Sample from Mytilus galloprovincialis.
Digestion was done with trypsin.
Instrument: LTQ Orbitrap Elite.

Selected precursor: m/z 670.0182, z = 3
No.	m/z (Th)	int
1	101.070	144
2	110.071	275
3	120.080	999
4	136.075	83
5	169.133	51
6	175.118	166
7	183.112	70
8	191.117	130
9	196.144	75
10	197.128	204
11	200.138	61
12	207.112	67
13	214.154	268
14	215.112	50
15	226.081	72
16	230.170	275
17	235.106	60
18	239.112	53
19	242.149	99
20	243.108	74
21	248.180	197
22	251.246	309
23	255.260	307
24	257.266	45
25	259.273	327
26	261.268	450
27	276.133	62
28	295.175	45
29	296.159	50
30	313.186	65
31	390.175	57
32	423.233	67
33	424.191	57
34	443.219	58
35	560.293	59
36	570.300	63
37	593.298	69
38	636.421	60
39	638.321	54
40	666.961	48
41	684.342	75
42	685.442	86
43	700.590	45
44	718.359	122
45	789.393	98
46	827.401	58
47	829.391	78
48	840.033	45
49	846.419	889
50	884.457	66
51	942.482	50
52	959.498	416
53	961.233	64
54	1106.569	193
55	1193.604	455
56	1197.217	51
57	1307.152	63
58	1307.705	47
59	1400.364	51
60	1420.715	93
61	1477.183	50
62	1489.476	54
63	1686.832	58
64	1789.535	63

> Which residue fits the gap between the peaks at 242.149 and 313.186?
gap=71.037; residue=alanine (A); residue mass=71.037

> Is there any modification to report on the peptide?
No.

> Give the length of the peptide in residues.
Residue count: 18.

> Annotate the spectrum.
101.070 a1, 110.071 imm. H, 120.080 imm. F, 175.118 y1, 207.112 int SF-28, 214.154 a2, 215.112 int QN-28, 235.106 int SF, 239.112 int TH, 242.149 b2, 243.108 int QN, 276.133 int FQ, 295.175 b3-18, 296.159 b3-17, 313.186 b3, 390.175 int FQN, 423.233 y3, 560.293 y4, 570.300 b5-18, 684.342 b6-18, 718.359 y6, 789.393 y7, 829.391 y8-17, 846.419 y8, 884.457 b8-18, 942.482 y9-17, 959.498 y9, 1106.569 y10, 1193.604 y11, 1420.715 y13, 1686.832 b16

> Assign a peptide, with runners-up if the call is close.
QLAFQNLSFLGAGTHTFR (confidence 0.99)

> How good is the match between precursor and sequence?
The calculated m/z equals 670.0182; accordingly, the error equals +0.1 ppm.